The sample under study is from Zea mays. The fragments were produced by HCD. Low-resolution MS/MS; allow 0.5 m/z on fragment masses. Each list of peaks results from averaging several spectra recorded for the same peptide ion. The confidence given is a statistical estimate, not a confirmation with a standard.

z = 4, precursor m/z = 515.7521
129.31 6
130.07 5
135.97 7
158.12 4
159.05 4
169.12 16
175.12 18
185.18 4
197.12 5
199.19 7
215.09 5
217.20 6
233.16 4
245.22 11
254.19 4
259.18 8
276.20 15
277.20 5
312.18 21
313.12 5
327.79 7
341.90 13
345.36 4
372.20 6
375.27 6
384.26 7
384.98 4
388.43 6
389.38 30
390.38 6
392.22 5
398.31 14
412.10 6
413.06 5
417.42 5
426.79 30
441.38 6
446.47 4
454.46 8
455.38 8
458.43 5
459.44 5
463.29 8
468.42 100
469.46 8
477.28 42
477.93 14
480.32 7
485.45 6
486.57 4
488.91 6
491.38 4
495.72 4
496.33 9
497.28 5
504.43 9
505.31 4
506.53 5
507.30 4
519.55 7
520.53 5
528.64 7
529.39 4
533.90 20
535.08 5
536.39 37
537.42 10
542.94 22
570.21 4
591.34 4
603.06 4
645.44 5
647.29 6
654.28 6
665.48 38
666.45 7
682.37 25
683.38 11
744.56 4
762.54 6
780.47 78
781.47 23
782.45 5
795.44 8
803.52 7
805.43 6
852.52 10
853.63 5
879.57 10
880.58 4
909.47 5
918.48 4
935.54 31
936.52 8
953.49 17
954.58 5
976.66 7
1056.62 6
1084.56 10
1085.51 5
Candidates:
* SRHN[Deamidated]GEIGTMPVDEFITR - confident, 99%
Formula: C87H138N26O30S; Theoretical neutral mass: 2058.9793 Da; Intensity explained: 63%; Order taken from the database: S1-N4, G5-E6
Ion assignments: y1-17 at 158.12; y1 at 175.12; y2-17 at 259.18; y2 at 276.20; b6^2 at 341.90; y3 at 389.38; y3 13C at 390.38; b7^2 at 398.31; b8^2 at 426.79; b9-18^2 at 468.42; b9^2 at 477.28; b4 at 496.33; b10-18^2 at 533.90; y4 at 536.39; y4 13C at 537.42; b10^2 at 542.94; b11^2 at 591.34; y5 at 665.48; y5 13C at 666.45; b6 at 682.37; b6 13C at 683.38; y6 at 780.47; y6 13C at 781.47; b7 at 795.44; b8 at 852.52; b8 13C at 853.63; y7 at 879.57; y7 13C at 880.58; b9-18 at 935.54; b9-18 13C at 936.52; b9 at 953.49; b9 13C at 954.58; y8 at 976.66; b10 at 1084.56; b10 13C at 1085.51